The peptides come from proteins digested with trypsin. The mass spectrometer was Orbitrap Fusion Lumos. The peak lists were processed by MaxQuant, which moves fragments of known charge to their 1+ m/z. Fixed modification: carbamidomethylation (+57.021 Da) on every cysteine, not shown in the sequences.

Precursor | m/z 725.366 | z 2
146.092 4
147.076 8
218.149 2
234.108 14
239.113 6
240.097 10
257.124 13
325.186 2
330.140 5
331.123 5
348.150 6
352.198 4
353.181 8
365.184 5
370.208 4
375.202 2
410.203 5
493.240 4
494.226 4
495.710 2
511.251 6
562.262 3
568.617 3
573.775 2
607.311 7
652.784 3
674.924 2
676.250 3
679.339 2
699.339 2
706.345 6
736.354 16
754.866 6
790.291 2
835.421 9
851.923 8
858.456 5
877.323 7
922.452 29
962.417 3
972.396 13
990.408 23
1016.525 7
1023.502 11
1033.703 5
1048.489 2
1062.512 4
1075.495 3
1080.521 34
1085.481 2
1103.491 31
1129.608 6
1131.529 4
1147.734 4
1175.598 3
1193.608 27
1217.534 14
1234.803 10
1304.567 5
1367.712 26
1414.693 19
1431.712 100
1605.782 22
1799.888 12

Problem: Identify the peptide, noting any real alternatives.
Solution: QQLGTSVELEM[Oxidation]AK
Match probability: 0.99
Not ruled out: none in contention

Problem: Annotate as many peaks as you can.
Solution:
218.149: y2
239.113: b2-H2O
240.097: b2-NH3
257.124: b2
352.198: b3-H2O
353.181: b3-NH3
365.184: y3
370.208: b3
410.203: b4-NH3
494.226: y4
511.251: b5-NH3
607.311: y5
736.354: y6
835.421: y7
858.456: y8-CH4SO
922.452: y8
1016.525: y10-CH4SO
1023.502: y9
1062.512: y10-H2O
1080.521: y10
1129.608: y11-CH4SO
1175.598: y11-H2O
1193.608: y11

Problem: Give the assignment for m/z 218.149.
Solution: Ion: y2. m/z: 218.149. Corresponds to the last 2 residues (AK), charge 1+.